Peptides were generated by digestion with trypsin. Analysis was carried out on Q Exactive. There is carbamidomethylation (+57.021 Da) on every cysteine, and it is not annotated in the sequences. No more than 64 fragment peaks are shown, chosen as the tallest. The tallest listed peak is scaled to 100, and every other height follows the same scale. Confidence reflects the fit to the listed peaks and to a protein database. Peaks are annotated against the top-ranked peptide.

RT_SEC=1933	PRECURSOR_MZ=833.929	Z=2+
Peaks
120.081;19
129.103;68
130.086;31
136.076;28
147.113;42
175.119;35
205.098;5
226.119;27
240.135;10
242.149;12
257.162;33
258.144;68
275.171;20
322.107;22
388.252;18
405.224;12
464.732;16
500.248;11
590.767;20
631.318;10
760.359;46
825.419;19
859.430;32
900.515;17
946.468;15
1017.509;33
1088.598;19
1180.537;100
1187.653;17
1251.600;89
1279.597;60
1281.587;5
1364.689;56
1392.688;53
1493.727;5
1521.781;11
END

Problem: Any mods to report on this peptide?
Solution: Yes, the peptide is modified: dioxidation on M10.

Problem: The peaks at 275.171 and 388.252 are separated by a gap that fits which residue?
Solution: The step is 113.081; leucine or isoleucine (L/I) has residue mass 113.084 and matches it.

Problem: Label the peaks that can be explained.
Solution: 120.081 (immonium F); 129.103 (y1-H2O); 130.086 (y1-NH3); 147.113 (y1); 242.149 (int LQ); 257.162 (y2-H2O); 258.144 (y2-NH3); 275.171 (y2); 322.107 (int SAM[Dioxidation]); 388.252 (y3); 405.224 (b3); 464.732 (b8-H2O++); 500.248 (b9-H2O++); 590.767 (b10++); 631.318 (b5); 760.359 (b6); 825.419 (parent-NH3++); 859.430 (b7); 946.468 (b8); 1017.509 (b9); 1180.537 (b10); 1251.600 (a11); 1279.597 (b11); 1364.689 (a12); 1392.688 (b12); 1493.727 (y13-NH3)

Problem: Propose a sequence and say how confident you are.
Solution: RFTPEEVSAM[Dioxidation]VLQK
Reliability: 90%